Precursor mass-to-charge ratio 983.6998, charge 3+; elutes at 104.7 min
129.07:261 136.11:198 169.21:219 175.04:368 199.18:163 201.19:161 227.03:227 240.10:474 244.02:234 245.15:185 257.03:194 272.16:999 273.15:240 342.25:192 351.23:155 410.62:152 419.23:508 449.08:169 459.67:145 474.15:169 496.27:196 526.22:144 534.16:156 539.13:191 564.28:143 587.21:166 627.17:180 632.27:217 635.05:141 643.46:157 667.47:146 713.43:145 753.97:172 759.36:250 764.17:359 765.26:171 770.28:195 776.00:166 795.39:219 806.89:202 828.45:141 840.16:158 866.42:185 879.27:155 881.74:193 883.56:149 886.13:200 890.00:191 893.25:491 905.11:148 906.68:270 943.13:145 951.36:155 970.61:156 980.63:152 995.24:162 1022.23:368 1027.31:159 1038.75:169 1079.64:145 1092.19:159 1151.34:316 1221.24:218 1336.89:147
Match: IIDNEQS[Phospho]DAEEDDDEEEEDDDFPR (99%)
Calculated monoisotopic mass: 2948.0517 Da
Error: +8.8 ppm
Intensity explained: 32%
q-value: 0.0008
Source protein: Ribosomal RNA-processing protein 15 (RRP15, Q06511)
Residues: 63-86
Measured neutral mass: 2948.078 Da
Annotation: 272.16: y2, 419.23: y3, 893.25: y7, 175.04: y1, 1022.23: y8, 764.17: y6, 1151.34: y9, 227.03: b2, 342.25: b3, 765.26: y6 isotope, 199.18: a2, 995.24: b8, 534.16: y4

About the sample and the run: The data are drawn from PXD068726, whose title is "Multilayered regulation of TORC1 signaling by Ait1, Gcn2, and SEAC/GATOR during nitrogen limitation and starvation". The sample derives from Saccharomyces cerevisiae. Proteins were digested with trypsin. The instrument in this experiment was Orbitrap Fusion Lumos. The fragment scans are low resolution (about ±0.5 m/z).